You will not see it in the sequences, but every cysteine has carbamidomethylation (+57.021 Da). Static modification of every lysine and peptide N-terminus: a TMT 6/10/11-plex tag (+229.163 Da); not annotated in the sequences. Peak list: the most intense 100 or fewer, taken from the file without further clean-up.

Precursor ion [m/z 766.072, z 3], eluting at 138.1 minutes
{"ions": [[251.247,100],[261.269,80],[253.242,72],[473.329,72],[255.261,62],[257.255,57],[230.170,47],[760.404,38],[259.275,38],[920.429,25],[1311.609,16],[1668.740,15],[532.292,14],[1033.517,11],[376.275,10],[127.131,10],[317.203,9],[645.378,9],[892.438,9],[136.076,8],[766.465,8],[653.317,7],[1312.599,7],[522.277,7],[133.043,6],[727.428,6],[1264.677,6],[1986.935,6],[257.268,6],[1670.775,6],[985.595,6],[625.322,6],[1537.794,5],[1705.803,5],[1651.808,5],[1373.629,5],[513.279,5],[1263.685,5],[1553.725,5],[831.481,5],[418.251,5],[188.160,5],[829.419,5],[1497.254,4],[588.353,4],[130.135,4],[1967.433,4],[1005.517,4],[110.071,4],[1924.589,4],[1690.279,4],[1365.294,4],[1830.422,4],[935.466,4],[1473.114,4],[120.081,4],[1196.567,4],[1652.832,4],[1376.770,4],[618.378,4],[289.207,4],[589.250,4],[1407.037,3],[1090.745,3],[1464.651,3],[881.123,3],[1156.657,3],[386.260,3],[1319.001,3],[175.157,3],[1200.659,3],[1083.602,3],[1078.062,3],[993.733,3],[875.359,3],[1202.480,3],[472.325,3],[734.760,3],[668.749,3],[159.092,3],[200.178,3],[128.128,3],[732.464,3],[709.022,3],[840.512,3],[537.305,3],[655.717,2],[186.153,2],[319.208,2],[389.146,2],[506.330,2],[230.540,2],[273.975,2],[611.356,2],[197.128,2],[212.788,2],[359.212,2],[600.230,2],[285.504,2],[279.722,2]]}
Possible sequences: {"STNLDCIYDQLRDPK": "99%"}
Modified residues: only the fixed ones
Elemental formula: C93[13C]8H164N24[15N]2O32S
Share of listed intensity explained: 34%
Backbone bonds with an ion: 12 of 14
Protein: Dynein heavy chain, axonemal (MGAL_10B063050, A0A8B6DPS1)
Taxon: Mytilus galloprovincialis
Residues whose order the peaks leave open: Q10-R12
Peaks accounted for: reporter = 127.13, reporter = 128.13, reporter = 130.14, immonium C(cam) = 133.04, immonium Y = 136.08, whole tag = 230.17, a1 = 289.21, b1 = 317.20, y1 = 376.28, int. LDC = 389.15, b2 = 418.25, y2 = 473.33, int. DQLR = 513.28, b3 = 532.29, y3 = 588.35, b4 = 645.38, y4-17 = 727.43, b5 = 760.40, y5-17 = 840.51, a6 = 892.44, b6 = 920.43, y6 = 985.60, a7 = 1005.52, b7 = 1033.52, y7-17 = 1083.60, b8 = 1196.57, y8 = 1263.69, b9 = 1311.61, y9 = 1376.77

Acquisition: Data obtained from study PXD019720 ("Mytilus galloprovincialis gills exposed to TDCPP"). The sample comes from Mytilus galloprovincialis. The sample: run type: fraction series; material: gills; mixed conditions: control, solvent control (acetone) and TDCPP 10 µg/L at 7 and 28 days; extract: high pH reversed-phase peptide fraction; fraction: fraction 4. The protease here was trypsin. Data were collected on LTQ Orbitrap Elite.